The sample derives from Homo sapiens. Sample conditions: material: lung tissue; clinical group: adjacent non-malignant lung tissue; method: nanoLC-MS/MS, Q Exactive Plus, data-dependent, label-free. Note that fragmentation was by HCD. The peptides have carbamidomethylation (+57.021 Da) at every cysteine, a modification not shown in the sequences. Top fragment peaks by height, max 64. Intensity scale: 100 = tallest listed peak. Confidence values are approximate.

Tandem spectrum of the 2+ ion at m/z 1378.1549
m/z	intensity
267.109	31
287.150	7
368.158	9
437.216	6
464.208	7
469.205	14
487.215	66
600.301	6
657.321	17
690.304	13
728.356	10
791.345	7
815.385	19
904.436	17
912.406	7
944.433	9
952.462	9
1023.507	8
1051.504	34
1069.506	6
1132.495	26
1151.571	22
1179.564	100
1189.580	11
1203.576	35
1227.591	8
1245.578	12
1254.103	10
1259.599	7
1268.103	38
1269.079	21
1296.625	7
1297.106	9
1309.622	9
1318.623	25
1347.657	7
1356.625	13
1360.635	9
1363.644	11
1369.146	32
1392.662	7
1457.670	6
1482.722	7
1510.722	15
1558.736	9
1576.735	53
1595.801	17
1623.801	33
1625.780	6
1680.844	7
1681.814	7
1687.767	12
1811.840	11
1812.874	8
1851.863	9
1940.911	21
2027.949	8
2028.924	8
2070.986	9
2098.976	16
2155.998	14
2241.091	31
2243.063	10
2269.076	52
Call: FRCPETLFQPSFIGMESAGIHETT, confident
Modified residues: only the fixed ones | Chemical formula: C122H183N31O38S2 | Theoretical neutral mass: 2754.2782 Da | Precursor error: +6.2 ppm | Intensity explained: 83% | Backbone bonds with an ion: 18 of 23 | Residues whose order the peaks leave open: F1-C3, P4-E5, P10-S11, G14-M15
Fragment assignments: [(487.22, "y4"), (600.30, "y5"), (657.32, "y6"), (728.36, "y7"), (815.39, "y8"), (944.43, "y9"), (1132.50, "y11"), (1245.58, "y12"), (1576.74, "y15"), (1851.86, "y17"), (464.21, "b3"), (690.30, "b5"), (791.35, "b6"), (904.44, "b7"), (1051.50, "b8"), (1179.56, "b9"), (1363.64, "b11"), (1510.72, "b12"), (1623.80, "b13"), (1940.91, "b16"), (2027.95, "b17"), (2098.98, "b18"), (2156.00, "b19"), (2269.08, "b20"), (1203.58, "b21++"), (1268.10, "b22++"), (1318.62, "b23++"), (469.21, "y4-H2O"), (1558.74, "y15-H2O"), (1687.77, "y16-NH3"), (287.15, "b2-NH3"), (1259.60, "b10-NH3"), (1069.51, "b19-H2O++"), (1309.62, "b23-H2O++"), (1023.51, "a8"), (1151.57, "a9"), (1482.72, "a12"), (1595.80, "a13"), (2070.99, "a18"), (2241.09, "a20"), (1369.15, "parent-H2O++"), (267.11, "internal HE"), (368.16, "internal HET"), (437.22, "internal GIHE")]